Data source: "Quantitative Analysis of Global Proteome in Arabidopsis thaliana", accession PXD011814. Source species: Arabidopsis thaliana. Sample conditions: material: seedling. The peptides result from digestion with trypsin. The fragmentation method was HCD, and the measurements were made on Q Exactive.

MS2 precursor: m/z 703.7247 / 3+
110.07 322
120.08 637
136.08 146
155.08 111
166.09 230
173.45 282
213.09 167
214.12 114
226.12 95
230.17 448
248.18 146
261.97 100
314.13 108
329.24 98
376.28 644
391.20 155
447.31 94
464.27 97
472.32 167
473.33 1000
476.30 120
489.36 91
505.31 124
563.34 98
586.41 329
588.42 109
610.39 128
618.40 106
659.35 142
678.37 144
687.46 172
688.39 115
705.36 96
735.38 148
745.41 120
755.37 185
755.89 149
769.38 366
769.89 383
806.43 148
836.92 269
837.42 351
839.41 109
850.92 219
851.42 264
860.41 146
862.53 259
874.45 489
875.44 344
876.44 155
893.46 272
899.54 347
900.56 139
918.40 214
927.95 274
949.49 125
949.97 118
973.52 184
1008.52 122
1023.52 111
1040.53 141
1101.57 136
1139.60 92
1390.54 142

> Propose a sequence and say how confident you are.
1. [+229.1629]-YAVN[+0.9840]GASFVAPDTPLK[+229.1629]	very high

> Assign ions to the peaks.
imm F = 120.08; imm Y = 136.08; intact tag = 230.17; PDT internal = 314.13; y1 = 376.28; b2 = 464.27; y2 = 489.36; b3 = 563.34; y3 = 586.41; b4 = 678.37; y4 = 687.46; b5 = 735.38; b6 = 806.43; b7-H2O = 875.44; b7-NH3 = 876.44; b7 = 893.46; y6 = 899.54; b8 = 1040.53; b9 = 1139.60

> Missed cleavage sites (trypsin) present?
Missed cleavages: none.